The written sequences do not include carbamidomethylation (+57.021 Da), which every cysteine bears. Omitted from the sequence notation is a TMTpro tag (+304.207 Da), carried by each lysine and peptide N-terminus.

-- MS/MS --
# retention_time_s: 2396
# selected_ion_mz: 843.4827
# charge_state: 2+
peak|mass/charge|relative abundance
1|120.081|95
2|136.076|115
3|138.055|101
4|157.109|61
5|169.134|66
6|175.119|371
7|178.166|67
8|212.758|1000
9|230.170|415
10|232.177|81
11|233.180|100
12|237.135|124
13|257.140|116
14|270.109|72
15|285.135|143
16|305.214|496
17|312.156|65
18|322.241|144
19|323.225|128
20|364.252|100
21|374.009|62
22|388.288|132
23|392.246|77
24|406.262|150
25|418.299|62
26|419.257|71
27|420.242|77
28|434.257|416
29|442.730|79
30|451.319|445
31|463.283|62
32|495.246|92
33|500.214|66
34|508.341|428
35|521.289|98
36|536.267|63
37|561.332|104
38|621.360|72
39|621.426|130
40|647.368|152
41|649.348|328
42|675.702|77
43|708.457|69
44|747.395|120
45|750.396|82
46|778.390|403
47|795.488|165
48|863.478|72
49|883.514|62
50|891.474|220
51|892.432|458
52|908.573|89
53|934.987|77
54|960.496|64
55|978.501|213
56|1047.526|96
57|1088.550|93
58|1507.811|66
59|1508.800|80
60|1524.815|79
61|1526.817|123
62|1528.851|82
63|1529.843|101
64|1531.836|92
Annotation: 451.319 [y1]; 508.341 [y2]; 621.426 [y3]; 708.457 [y4]; 795.488 [y5]; 908.573 [y6]; 434.257 [b1]; 521.289 [b2]; 649.348 [b3]; 778.390 [b4]; 891.474 [b5]; 978.501 [b6]; 960.496 [b6-H2O]; 1047.526 [b7-H2O]; 406.262 [a1]; 750.396 [a4]; 863.478 [a5]; 305.214 [whole tag]
Likeliest peptide: ESQELSSLGK (very high)
Modifications: only the fixed ones
Calculated monoisotopic mass: 1684.9493 Da
Precursor mass error: +0.9 ppm
Bonds covered: 9 of 9
Protein's organism: Rattus norvegicus
Precursor neutral mass: 1684.951 Da

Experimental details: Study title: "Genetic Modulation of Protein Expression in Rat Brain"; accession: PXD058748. The sample is from Rattus norvegicus. Recorded for this sample: material: whole brain. Digestion enzyme: trypsin. How were the spectra acquired? On Orbitrap Fusion, using HCD.